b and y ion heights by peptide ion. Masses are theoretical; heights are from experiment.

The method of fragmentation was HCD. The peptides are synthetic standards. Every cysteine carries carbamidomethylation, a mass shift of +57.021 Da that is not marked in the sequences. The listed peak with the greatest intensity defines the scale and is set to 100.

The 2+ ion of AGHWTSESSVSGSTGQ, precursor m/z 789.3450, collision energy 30
[129.066,6] <b2>
[147.076,98] <y1>
[204.098,100] <y2>
[266.125,35] <b3>
[305.146,59] <y3>
[392.178,18] <y4>
[449.199,20] <y5>
[452.204,31] <b4>
[536.231,46] <y6>
[553.252,30] <b5>
[565.249,9] <b11^2>
[635.299,7] <y7>
[640.284,14] <b6>
[769.326,35] <b7>
[856.358,28] <b8>
[943.390,25] <b9>
[1025.438,30] <y11>
[1042.459,37] <b10>
[1129.491,27] <b11>
[1186.512,12] <b12>
[1273.544,25] <b13>
[1374.592,9] <b14>

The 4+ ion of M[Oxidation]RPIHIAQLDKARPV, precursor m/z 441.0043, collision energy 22
[326.173,43] <b5^2>
[416.579,14] <y11^3>
[440.580,100] <b11^3>
[442.277,14] <y4>
[482.263,14] <b8^2>
[499.293,29] <y9^2>
[555.835,71] <y10^2>
[596.319,14] <b10^2>

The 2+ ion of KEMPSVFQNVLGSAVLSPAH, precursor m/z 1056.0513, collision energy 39
[156.077,100] <y1>
[227.114,21] <y2>
[258.145,8] <b2>
[324.167,56] <y3>
[389.185,11] <b3>
[411.199,25] <y4>
[524.283,8] <y5>
[573.270,2] <b5>
[580.792,2] <b10^2>
[623.351,3] <y6>
[672.339,5] <b6>
[694.388,2] <y7>
[781.420,2] <y8>
[819.407,3] <b7>
[838.442,4] <y9>
[947.466,2] <b8>
[951.526,3] <y10>
[1061.508,4] <b9>
[1160.577,3] <b10>

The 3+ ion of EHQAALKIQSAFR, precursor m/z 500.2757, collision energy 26
[175.119,7] <y1>
[267.109,63] <b2>
[361.203,11] <y6^2>
[393.224,7] <y3>
[395.167,19] <b3>
[425.251,19] <y7^2>
[446.256,7] <b8^2>
[466.204,4] <b4>
[480.257,44] <y4>
[481.793,15] <y8^2>
[517.311,26] <y9^2>
[537.242,11] <b5>
[552.830,78] <y10^2>
[616.859,100] <y11^2>
[650.326,19] <b6>
[721.399,37] <y6>
[778.421,4] <b7>
[849.494,7] <y7>

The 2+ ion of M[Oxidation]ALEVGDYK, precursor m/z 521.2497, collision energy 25
[147.113,10] <y1>
[219.080,67] <b2>
[310.176,83] <y2>
[332.164,62] <b3>
[412.213,6] <y7^2>
[425.203,4] <y3>
[461.206,27] <b4>
[482.225,52] <y4>
[560.275,14] <b5>
[581.293,53] <y5>
[617.296,2] <b6>
[710.336,98] <y6>
[732.323,18] <b7>
[823.420,100] <y7>
[894.457,25] <y8>

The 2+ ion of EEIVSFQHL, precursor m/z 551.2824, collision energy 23
[259.092,28] <b2>
[269.161,9] <y2>
[365.698,6] <y6^2>
[372.177,16] <b3>
[397.219,5] <y3>
[422.240,6] <y7^2>
[471.245,4] <b4>
[544.288,16] <y4>
[558.277,1] <b5>
[631.320,100] <y5>
[730.388,54] <y6>
[843.472,24] <y7>

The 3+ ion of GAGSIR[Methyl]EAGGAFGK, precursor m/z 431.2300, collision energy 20
[129.066,9] <b2>
[186.087,1] <b3>
[453.743,3] <y9^2>
[510.285,7] <y10^2>
[536.283,4] <y6>
[553.801,9] <y11^2>
[582.312,100] <y12^2>

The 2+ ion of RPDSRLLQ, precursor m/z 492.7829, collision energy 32
[147.076,37] <y1>
[254.161,11] <b2>
[260.160,17] <y2>
[306.664,28] <b5^2>
[363.206,13] <b6^2>
[369.188,74] <b3>
[414.732,15] <y7^2>
[419.748,26] <b7^2>
[456.220,9] <b4>
[616.378,100] <y5>
[731.405,28] <y6>
[828.457,80] <y7>

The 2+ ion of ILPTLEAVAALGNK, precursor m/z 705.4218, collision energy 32
[147.113,5] <y1>
[227.175,19] <b2>
[261.156,6] <y2>
[318.177,19] <y3>
[425.276,3] <b4>
[431.261,16] <y4>
[502.298,21] <y5>
[573.336,37] <y6>
[592.338,100] <y12^2>
[648.880,4] <y13^2>
[672.404,28] <y7>
[743.441,41] <y8>
[872.484,50] <y9>
[985.568,51] <y10>
[1086.615,30] <y11>
[1183.668,45] <y12>

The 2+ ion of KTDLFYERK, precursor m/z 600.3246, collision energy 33
[147.113,6] <y1>
[230.150,6] <b2>
[303.214,8] <y2>
[345.177,14] <b3>
[428.240,3] <y6^2>
[432.257,8] <y3>
[458.261,3] <b4>
[527.272,7] <b8^2>
[536.277,26] <y8^2>
[595.320,25] <y4>
[742.388,45] <y5>
[855.472,48] <y6>
[897.435,3] <b7>
[970.499,73] <y7>
[1053.536,13] <b8>
[1071.547,100] <y8>

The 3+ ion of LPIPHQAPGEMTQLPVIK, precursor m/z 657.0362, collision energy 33
[147.113,33] <y1>
[211.144,50] <b2>
[260.197,34] <y2>
[324.228,6] <b3>
[343.703,13] <b6^2>
[379.221,13] <b7^2>
[456.259,6] <b9^2>
[456.318,100] <y4>
[520.780,21] <b10^2>
[558.340,11] <b5>
[569.402,36] <y5>
[606.836,25] <y11^2>
[686.398,14] <b6>
[697.461,21] <y6>
[757.436,40] <b7>
[798.508,59] <y7>
[823.440,27] <y15^2>
[911.510,5] <b9>
[928.509,14] <y17^2>
[929.549,29] <y8>
[1040.552,30] <b10>
[1115.613,15] <y10>
[1171.593,4] <b11>
[1212.666,27] <y11>
[1283.703,5] <y12>
[1400.699,4] <b13>
[1411.761,5] <y13>

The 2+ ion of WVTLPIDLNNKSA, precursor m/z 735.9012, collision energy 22
[177.087,2] <y2>
[286.155,40] <b2>
[305.182,2] <y3>
[387.203,30] <b3>
[419.225,2] <y4>
[486.261,9] <y9^2>
[500.287,21] <b4>
[533.268,5] <y5>
[542.803,2] <y10^2>
[593.327,5] <y11^2>
[642.862,1] <y12^2>
[646.352,4] <y6>
[647.861,3] <b11^2>
[691.377,7] <b12^2>
[710.424,3] <b6>
[761.379,7] <y7>
[825.451,2] <b7>
[874.463,3] <y8>
[938.535,2] <b8>
[971.516,100] <y9>
[1084.600,12] <y10>
[1166.620,1] <b10>
[1185.647,47] <y11>
[1284.716,2] <y12>
[1294.715,1] <b11>